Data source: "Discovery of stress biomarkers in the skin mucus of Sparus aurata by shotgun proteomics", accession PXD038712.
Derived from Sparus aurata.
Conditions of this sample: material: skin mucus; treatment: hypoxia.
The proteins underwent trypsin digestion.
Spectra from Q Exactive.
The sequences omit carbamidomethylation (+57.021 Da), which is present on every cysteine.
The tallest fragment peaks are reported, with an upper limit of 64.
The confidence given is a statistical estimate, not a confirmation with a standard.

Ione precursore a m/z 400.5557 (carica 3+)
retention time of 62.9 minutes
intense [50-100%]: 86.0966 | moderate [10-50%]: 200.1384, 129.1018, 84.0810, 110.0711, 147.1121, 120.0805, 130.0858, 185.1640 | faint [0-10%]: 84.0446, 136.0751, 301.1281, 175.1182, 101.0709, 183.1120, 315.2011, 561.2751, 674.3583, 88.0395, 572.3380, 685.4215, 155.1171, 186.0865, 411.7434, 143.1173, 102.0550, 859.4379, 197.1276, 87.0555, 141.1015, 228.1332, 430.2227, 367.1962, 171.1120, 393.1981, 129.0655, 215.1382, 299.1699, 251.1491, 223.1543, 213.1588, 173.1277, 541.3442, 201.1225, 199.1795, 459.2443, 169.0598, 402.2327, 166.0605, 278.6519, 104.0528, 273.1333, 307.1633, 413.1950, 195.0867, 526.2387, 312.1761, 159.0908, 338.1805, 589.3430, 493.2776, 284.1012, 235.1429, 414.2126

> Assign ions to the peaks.
147.11 y1
367.20 y3
561.28 y5
674.36 y6
859.44 y8
430.22 y8++
228.13 b2
129.10 y1-H2O
130.09 y1-NH3
393.20 y7-NH3++
87.06 a1
200.14 a2
143.12 internal-LG-CO
171.11 internal-LG
186.09 internal-GQ
195.09 internal-GH
299.17 internal-LGQ
84.04 imm Q-NH3
84.08 imm K-NH3
86.10 imm L/I
101.07 imm Q
110.07 imm H
136.08 imm Y

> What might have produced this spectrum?
NILGQIGHGYK
Conf.: high, 99%
Other contenders: none found

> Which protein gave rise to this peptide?
Short/branched chain specific acyl-CoA dehydrogenase, mitochondrial (ACADSB, A0A671Y0M4), residues 302 to 312.